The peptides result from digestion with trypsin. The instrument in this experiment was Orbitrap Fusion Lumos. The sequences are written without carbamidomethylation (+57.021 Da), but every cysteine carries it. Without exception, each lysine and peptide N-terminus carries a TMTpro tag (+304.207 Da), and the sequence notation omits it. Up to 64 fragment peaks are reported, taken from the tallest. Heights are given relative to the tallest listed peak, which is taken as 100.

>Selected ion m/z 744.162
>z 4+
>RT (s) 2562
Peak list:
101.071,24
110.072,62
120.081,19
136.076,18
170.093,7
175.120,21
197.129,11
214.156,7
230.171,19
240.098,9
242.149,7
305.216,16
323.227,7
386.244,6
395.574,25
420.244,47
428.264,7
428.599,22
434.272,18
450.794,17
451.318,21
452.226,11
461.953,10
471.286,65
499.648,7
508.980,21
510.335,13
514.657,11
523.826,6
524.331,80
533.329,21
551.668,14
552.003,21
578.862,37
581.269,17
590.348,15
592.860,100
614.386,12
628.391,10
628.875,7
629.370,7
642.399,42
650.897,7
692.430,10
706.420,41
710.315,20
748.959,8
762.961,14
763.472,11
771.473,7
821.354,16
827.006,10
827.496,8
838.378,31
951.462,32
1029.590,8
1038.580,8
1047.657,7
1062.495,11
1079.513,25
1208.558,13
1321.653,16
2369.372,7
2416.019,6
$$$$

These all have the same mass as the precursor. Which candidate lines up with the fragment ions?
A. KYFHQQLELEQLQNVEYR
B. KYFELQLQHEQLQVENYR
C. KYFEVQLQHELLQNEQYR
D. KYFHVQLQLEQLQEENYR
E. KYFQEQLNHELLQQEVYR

D
The b and y ions that match come to 6 for A, 6 for B, 4 for C, 22 for D and 4 for E.

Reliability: 99%
Fragment annotation: 175.12 y1, 452.23 y3, 581.27 y4, 710.32 y5, 838.38 y6, 951.46 y7, 1079.51 y8, 1208.56 y9, 1321.65 y10, 450.79 b2^2, 1047.66 b3, 524.33 b3^2, 592.86 b4^2, 395.57 b4^3, 642.40 b5^2, 428.60 b5^3, 706.42 b6^2, 471.29 b6^3, 762.96 b7^2, 508.98 b7^3, 827.01 b8^2, 551.67 b8^3, 821.35 y6-NH3, 1062.50 y8-NH3, 214.16 internal QL-CO, 242.15 internal QL, 101.07 imm(Q), 110.07 imm(H), 120.08 imm(F), 136.08 imm(Y), 305.22 cleaved tag, 552.00 b8^3 isotope